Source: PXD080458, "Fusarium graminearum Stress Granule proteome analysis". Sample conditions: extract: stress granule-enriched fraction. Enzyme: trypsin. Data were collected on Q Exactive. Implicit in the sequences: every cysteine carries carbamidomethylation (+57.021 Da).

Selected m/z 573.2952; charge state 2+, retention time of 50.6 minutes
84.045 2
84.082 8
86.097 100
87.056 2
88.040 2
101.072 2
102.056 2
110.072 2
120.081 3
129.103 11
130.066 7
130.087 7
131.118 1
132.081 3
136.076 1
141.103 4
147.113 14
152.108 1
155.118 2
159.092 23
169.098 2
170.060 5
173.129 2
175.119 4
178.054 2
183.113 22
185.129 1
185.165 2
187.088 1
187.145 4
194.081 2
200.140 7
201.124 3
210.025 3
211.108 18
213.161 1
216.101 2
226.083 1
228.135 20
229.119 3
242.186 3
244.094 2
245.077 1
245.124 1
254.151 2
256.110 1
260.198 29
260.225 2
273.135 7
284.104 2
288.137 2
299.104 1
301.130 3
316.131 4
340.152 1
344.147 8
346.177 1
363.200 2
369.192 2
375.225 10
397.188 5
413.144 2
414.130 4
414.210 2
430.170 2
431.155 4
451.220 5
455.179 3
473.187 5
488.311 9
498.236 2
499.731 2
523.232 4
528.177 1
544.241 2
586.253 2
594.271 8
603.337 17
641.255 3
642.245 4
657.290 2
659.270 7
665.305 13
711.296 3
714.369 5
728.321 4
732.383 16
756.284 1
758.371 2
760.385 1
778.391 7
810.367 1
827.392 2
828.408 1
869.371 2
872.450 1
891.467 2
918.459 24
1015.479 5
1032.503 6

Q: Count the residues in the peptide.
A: Number of residues: 9.

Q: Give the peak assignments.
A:
86.097 imm L/I
260.198 y2
918.459 y7
159.092 imm W
228.135 b2
211.108 b2-NH3
603.337 y5
732.383 y6
147.113 y1
129.103 y1-H2O
375.225 y3
488.311 y4
344.147 DLD internal
84.082 imm K-NH3
200.140 a2
273.135 NW-CO internal
130.087 y1-NH3
1032.503 y8
1015.479 y8-NH3
397.188 b3-NH3
451.220 y7-NH3++
714.369 y6-H2O
473.187 EDLD internal
431.155 WED internal
316.131 WE internal
229.119 DL internal
301.130 NW internal
242.186 y2-H2O
641.255 b5-NH3
201.124 DL-CO internal
102.056 imm E
869.371 b7-NH3
88.040 imm D
84.045 imm E-H2O
413.144 WED-H2O internal
87.056 imm N
544.241 WEDL internal
288.137 WE-CO internal
245.077 ED internal

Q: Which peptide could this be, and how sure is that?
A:
1. LNWEDLDLK	0.99

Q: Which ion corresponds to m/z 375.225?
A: The peak at m/z 375.225 belongs to y3, i.e. the last 3 residues (DLK), charge 1+.

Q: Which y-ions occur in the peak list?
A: y1, y2, y3, y4, y5, y6, y7 and y8.

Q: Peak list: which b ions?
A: b2.

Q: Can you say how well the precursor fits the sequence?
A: The m/z should be 573.2955 in theory, so the error is -0.5 ppm.